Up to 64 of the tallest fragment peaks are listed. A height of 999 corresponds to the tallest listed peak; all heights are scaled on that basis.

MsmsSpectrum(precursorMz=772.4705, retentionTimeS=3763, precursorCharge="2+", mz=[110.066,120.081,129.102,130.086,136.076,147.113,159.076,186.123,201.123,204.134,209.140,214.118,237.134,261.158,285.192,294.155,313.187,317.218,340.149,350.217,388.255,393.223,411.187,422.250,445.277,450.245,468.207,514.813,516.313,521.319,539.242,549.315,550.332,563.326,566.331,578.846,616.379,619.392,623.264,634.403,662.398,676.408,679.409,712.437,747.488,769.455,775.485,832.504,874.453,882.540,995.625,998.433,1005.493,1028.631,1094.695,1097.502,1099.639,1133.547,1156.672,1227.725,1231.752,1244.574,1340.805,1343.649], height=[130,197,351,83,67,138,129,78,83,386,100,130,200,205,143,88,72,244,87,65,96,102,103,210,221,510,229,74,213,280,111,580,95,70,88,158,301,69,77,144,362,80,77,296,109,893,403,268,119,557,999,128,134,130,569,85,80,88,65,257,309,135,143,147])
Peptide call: GVGVHVLLGPVAGALGK
Chance of being right: 0.99
Alternatives: none in contention
Molecular formula: C71H122N20O18
Calculated monoisotopic mass: 1542.9246 Da
Precursor mass error: +1.2 ppm
Intensity explained: 79%
Source protein: Beta-glucosidase cel3A (SMACR_05638, A0A8S8ZIP8)
Measured neutral mass: 1542.926 Da
Stretches of unproven order: G1-G3, P10-V11
Peak identities:
- 129.102: a2
- 130.086: y1-NH3
- 147.113: y1
- 186.123: a3
- 204.134: y2
- 209.140: VH-CO internal
- 214.118: b3
- 237.134: VH internal
- 285.192: a4
- 294.155: GVH internal
- 313.187: b4
- 317.218: y3
- 350.217: HVL internal
- 388.255: y4
- 393.223: VGVH internal
- 422.250: a5
- 445.277: y5
- 450.245: b5
- 514.813: b11++
- 516.313: y6
- 521.319: a6
- 549.315: b6
- 550.332: b12++
- 578.846: b13++
- 616.379: y13++
- 634.403: a7
- 662.398: b7
- 712.437: y8
- 747.488: a8
- 769.455: y9
- 775.485: b8
- 832.504: b9
- 882.540: y10
- 995.625: y11
- 1028.631: b11
- 1094.695: y12
- 1227.725: b14
- 1231.752: y13
- 1340.805: b15

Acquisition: Sample organism: Sordaria macrospora. Sample details: strain: R19027 (wild type); genotype: wild type; genome: PRJNA391581; material: mycelium; time: 7 days; medium: BMM liquid medium; method: trypsin digestion, pH 8. Proteins were proteolysed with trypsin.